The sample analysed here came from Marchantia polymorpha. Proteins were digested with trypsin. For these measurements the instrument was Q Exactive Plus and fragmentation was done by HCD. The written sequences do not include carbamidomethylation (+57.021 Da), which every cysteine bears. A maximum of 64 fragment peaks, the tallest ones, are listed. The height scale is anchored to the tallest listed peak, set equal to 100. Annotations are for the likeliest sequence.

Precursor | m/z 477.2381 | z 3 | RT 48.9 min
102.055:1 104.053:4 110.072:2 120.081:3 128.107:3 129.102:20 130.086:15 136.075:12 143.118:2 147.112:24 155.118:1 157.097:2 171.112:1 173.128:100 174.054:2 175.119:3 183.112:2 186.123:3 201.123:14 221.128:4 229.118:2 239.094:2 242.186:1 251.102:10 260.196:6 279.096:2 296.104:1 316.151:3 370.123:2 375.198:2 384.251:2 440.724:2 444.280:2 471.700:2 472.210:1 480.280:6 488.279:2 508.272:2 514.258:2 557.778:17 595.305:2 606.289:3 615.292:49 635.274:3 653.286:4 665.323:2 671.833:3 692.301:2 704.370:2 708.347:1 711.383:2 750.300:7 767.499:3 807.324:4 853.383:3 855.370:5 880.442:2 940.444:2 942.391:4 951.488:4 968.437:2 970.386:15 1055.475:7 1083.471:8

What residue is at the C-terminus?
It is lysine (K).

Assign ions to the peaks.
y1 +K 147.112, y2 +I 260.196, y4 +GY 480.280, y5 +N(deam) 595.305, y7 +ER 880.442, y7 2+ 440.724, y8 +A 951.488, y9 2+ +Y 557.778, y10 2+ +D 615.292, y11 2+ +L 671.833, b2 +SL 201.123, b3 +D 316.151, y1-H2O 129.102, y1-NH3 130.086, y2-H2O 242.186, y10-H2O 2+ 606.289, b2-H2O 183.112, a2 173.128, internal LD 229.118, internal DY-CO 251.102, internal DY 279.096, internal AERN(deam) 472.210, imm(E) 102.055, imm(Y) 136.075

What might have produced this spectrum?
SLDYAERN(deam)GYIK, 99%

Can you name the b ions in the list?
b2 and b3.

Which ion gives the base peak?
m/z 173.128 represents a2, namely the first 2 residues (SL), charge 1+, minus CO.

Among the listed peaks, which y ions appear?
y1, y2, y4, y5, y7, y8, y9, y10 and y11.